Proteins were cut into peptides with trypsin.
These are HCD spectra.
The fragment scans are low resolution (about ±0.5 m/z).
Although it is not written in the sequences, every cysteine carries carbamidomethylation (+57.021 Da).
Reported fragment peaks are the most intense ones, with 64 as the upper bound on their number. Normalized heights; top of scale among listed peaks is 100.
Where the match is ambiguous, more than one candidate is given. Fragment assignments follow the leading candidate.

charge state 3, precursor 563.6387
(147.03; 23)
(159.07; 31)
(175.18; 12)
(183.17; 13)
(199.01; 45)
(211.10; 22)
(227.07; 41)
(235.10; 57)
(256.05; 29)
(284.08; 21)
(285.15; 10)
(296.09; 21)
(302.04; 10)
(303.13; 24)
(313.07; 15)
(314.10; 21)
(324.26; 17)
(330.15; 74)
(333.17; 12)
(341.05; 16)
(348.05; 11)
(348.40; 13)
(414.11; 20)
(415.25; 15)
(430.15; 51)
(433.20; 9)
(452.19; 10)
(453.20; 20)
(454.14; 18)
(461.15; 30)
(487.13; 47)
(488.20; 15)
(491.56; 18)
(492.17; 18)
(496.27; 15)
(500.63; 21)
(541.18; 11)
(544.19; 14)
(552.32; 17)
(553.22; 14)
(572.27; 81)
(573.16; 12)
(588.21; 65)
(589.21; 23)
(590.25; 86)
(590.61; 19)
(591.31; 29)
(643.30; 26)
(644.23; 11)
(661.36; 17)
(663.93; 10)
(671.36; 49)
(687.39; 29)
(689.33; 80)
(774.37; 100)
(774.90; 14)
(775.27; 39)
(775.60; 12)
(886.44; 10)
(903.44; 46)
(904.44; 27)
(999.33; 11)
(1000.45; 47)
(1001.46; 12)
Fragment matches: [(147.03, "y1 +K"), (333.17, "y2 +W"), (430.15, "y3 +P"), (487.13, "y4 +G"), (588.21, "y5 +T"), (687.39, "y6 +V"), (774.37, "y7 +S"), (903.44, "y8 +E"), (452.19, "y8 2+"), (1000.45, "y9 +P"), (500.63, "y9 2+"), (235.10, "b2 +HP"), (348.05, "b3 +I"), (461.15, "b4 +L"), (590.25, "b5 +E"), (689.33, "b6 +V"), (330.15, "b3-H2O"), (572.27, "b5-H2O"), (433.20, "a4"), (661.36, "a6"), (671.36, "y12 2+ or b6-H2O"), (159.07, "immonium W"), (488.20, "y4 M+1"), (573.16, "b5-H2O M+1"), (589.21, "y5 M+1"), (904.44, "y8 M+1"), (1001.46, "y9 M+1")]
Putative peptide: HPILEVPESVTGPWK (99%)
Mods: none
Calculated monoisotopic mass: 1687.8934 Da
Precursor error: +0.5 ppm
Intensity explained: 61%
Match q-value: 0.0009
Observed mass: 1687.894 Da
Termini: one end was not made by the enzyme